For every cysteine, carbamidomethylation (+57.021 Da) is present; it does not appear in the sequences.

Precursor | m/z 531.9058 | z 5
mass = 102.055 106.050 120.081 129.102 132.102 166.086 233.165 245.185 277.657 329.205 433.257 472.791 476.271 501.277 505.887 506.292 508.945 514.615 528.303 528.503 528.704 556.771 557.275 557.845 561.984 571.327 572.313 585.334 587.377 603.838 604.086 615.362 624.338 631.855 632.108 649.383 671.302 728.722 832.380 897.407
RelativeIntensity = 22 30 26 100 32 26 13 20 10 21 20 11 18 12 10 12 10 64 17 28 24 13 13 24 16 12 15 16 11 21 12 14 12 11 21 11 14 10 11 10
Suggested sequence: ERSKAIEKNLKEDGISAAKDVKLL [very likely, 90%]
PTMs: none | Formula: C115H203N33O38 | Monoisotopic mass: 2654.4967 Da | Error: -1.5 ppm | Intensity explained: 48% | Precursor neutral mass: 2654.493 Da | Residues whose order the peaks leave open: E1-K4, I6-L10, G14-I15, S16-K19, V21-K22
Peak labels: 514.615 b13^3; 132.102 y1; 528.503 parent-NH3^5; 528.704 parent-NH3^5 iso1; 557.845 y11^2; 102.055 a1; 245.185 y2; 433.257 b11^3; 476.271 b12^3; 528.303 parent-H2O^5; 585.334 b10^2; 572.313 b5; 615.362 y12^2; 501.277 b4; 587.377 y5; 472.791 y9^2; 649.383 b11^2; 728.722 b20^3; 277.657 b5-H2O^2

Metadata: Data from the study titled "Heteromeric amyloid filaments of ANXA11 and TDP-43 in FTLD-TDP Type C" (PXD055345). Taxonomy: Homo sapiens. The enzyme used for digestion was chymotrypsin. How were the spectra acquired? On Q Exactive Plus, using HCD.